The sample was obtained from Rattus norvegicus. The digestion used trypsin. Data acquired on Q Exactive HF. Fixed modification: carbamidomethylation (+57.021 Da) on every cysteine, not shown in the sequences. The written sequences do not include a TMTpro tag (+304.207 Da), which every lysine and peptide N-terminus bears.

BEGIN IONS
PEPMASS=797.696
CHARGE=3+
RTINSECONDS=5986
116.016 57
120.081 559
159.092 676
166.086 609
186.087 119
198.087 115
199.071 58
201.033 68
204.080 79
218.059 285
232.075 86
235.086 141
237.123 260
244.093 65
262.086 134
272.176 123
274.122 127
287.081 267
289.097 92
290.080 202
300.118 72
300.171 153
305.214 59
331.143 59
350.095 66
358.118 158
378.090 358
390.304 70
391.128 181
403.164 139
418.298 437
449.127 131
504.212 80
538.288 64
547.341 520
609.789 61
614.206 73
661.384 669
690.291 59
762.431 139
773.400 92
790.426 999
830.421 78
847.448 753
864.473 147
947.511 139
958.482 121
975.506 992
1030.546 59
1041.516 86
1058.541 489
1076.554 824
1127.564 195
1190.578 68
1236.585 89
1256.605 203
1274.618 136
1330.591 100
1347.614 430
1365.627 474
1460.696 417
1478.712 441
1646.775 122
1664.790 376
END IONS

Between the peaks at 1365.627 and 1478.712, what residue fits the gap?
A gap of 113.085 fits leucine or isoleucine (L/I), residue mass 113.084.

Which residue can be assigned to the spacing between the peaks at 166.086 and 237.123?
Spacing 71.037 -> alanine (A), residue mass 71.037.

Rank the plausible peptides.
LENEGQTCELWLCGCAF [secure, 99%]

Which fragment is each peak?
166.086 y(1) | 237.123 y(2) | 614.206 y(5) | 418.298 b(1) | 547.341 b(2) | 661.384 b(3) | 790.426 b(4) | 847.448 b(5) | 975.506 b(6) | 1076.554 b(7) | 1236.585 b(8) | 1365.627 b(9) | 1478.712 b(10) | 1664.790 b(11) | 773.400 b(4)-NH3 | 830.421 b(5)-NH3 | 958.482 b(6)-NH3 | 1058.541 b(7)-H2O | 1347.614 b(9)-H2O | 1460.696 b(10)-H2O | 1646.775 b(11)-H2O | 390.304 a(1) | 762.431 a(4) | 947.511 a(6) | 186.087 internal GQ | 204.080 internal CA-CO | 218.059 internal CG | 232.075 internal CA | 244.093 internal EN | 262.086 internal TC | 272.176 internal LW-CO | 274.122 internal LC | 289.097 internal GCA | 290.080 internal CE | 300.171 internal LW | 331.143 internal LCG | 378.090 internal CGC | 391.128 internal TCE | 403.164 internal CEL | 449.127 internal CGCA | 504.212 internal TCEL | 120.081 imm. F | 159.092 imm. W | 305.214 intact tag

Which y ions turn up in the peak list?
y1, y2 and y5.

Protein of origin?
Ganglioside-induced differentiation-associated protein 1-like 1 (Gdap1l1, B4F774), residues 260 to 276.